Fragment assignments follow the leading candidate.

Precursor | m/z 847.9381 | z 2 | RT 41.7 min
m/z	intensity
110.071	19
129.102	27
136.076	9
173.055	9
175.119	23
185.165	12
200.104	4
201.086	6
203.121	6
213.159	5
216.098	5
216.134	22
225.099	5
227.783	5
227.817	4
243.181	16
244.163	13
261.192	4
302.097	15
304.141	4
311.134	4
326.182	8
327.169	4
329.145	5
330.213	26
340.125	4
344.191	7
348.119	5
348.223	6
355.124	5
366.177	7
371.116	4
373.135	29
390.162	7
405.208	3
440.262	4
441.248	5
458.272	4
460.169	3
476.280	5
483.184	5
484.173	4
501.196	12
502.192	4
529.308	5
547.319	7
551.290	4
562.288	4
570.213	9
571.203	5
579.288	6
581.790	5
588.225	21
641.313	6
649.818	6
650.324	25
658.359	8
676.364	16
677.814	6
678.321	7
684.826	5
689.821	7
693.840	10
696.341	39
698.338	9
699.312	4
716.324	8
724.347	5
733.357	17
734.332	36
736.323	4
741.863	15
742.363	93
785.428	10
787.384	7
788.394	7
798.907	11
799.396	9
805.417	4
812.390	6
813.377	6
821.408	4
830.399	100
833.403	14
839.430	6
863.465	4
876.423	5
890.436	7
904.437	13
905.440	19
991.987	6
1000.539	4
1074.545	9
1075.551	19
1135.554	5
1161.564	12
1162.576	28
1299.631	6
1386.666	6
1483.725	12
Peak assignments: [(175.119, "y1"), (405.208, "y3"), (696.341, "y6"), (833.403, "y7"), (904.437, "y8"), (1074.545, "y10"), (1161.564, "y11"), (649.818, "y12++"), (741.863, "y14++"), (213.159, "b2"), (641.313, "y12-NH3++"), (684.826, "y13-NH3++"), (185.165, "a2"), (839.430, "p-NH3++"), (110.071, "imm. H")]
Ranked matches:
* VLPSHSGIAHPGHTER (99%)
Modified residues: none | Error: -1.9 ppm | Bonds covered: 9 of 15 | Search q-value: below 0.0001 | Precursor neutral mass: 1693.862 Da | Order not fixed by the main ion series: V1-L2, P3-S4, G7-I8, P11-H13, T14-E15

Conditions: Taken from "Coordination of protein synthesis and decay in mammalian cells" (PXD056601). This sample is of Mus musculus origin. The proteins had been digested by trypsin. How were the spectra acquired? On Orbitrap Exploris 480, using HCD.